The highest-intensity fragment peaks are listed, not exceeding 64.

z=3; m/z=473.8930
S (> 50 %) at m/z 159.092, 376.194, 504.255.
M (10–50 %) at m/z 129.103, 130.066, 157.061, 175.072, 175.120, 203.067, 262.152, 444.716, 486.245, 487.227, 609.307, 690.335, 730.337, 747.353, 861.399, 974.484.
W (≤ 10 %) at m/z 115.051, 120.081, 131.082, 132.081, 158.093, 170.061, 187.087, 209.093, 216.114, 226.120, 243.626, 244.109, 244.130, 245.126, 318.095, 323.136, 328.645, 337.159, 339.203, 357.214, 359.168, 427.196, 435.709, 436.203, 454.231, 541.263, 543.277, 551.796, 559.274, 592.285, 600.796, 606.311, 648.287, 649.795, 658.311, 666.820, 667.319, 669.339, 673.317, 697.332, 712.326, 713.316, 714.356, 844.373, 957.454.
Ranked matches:
  SDDKLNGWQNSR	0.99
Modified residues: none
Elemental formula: C58H90N20O22
Monoisotopic mass: 1418.6539 Da
Backbone bonds with an ion: 11 of 11
Taxon: Homo sapiens
Precursor neutral mass: 1418.657 Da
Order taken from the database: none
Fragment matches:
y4: 504.255
y3: 376.194
imm W: 159.092
y4-17: 487.227
b2: 203.067
a2: 175.072
y7: 861.399
b7: 730.337
y6: 747.353
y8: 974.484
y10(2+): 609.307
y5: 690.335
y4-18: 486.245
y2: 262.152
y1: 175.120
b5-18: 541.263
y10-17(2+): 600.796
b5: 559.274
y3-17: 359.168
DK internal: 244.130
b7-17: 713.316
b7-18: 712.326
b6: 673.317
y11(2+) isotope: 667.319
y4-18(2+): 243.626
y7-17: 844.373
GW-28 internal: 216.114
y11(2+): 666.820
GW internal: 244.109
y9(2+): 551.796
y9-17(2+): 543.277
b6(2+): 337.159
y11-17(2+): 658.311
y8-17: 957.454
DKL internal: 357.214
b3: 318.095
y2-17: 245.126
y1-17: 158.093

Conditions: The sample originates from Homo sapiens. Fragmentation: HCD.